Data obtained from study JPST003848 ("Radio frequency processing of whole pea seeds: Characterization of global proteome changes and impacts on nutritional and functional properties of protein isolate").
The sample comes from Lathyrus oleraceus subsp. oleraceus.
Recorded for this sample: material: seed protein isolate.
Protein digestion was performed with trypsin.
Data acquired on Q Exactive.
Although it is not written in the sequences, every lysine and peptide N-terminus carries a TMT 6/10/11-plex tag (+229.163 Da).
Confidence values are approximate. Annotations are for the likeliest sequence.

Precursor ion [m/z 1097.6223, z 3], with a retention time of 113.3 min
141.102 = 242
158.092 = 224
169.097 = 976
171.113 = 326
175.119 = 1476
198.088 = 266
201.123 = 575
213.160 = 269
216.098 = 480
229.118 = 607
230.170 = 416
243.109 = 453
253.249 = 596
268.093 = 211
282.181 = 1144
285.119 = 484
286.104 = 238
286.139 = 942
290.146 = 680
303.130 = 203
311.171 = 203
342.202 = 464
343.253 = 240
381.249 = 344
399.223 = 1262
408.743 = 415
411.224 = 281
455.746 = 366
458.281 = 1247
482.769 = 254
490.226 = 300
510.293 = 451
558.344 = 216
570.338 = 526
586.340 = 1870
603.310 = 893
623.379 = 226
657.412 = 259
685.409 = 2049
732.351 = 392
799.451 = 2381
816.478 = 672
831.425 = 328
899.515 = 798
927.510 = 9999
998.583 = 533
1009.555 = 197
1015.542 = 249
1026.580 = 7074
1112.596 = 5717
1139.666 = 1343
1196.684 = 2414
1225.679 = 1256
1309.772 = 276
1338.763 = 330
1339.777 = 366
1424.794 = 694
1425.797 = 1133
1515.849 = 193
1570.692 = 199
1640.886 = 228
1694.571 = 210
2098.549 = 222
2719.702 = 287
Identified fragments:
m/z 141.102: PA-28 internal
m/z 158.092: y1-17
m/z 169.097: PA internal
m/z 171.113: IG internal
m/z 175.119: y1
m/z 198.088: SQ-18 internal
m/z 201.123: LS internal
m/z 213.160: VI internal
m/z 216.098: SQ internal
m/z 229.118: ID internal
m/z 230.170: whole tag
m/z 243.109: NQ internal
m/z 282.181: LPA internal
m/z 285.119: SQS-18 internal
m/z 286.139: GID internal
m/z 290.146: y2
m/z 303.130: SQS internal
m/z 342.202: IDL internal
m/z 343.253: b1
m/z 381.249: PAIV internal
m/z 399.223: IGID internal
m/z 458.281: b2
m/z 490.226: y4
m/z 510.293: PAIVE internal
m/z 558.344: a3
m/z 586.340: b3
m/z 603.310: y5
m/z 623.379: PAIVEL internal
m/z 657.412: a4
m/z 685.409: b4
m/z 732.351: y6
m/z 799.451: b5
m/z 831.425: y7
m/z 899.515: a6
m/z 927.510: b6
m/z 998.583: a7
m/z 1009.555: b7-17
m/z 1015.542: y9
m/z 1026.580: b7
m/z 1112.596: y10
m/z 1139.666: b8
m/z 1196.684: b9
m/z 1225.679: y11
m/z 1309.772: b10
m/z 1338.763: y12
m/z 1339.777: y12 iso1
m/z 1424.794: b11
m/z 1425.797: y13
m/z 1640.886: y15
Call: LDQVNQVIGIDLLSQSLLPAIVELAEDR (confidence 0.99)
Formula: C143[13C]4H249N36[15N]O47; Calculated mass: 3289.8336 Da; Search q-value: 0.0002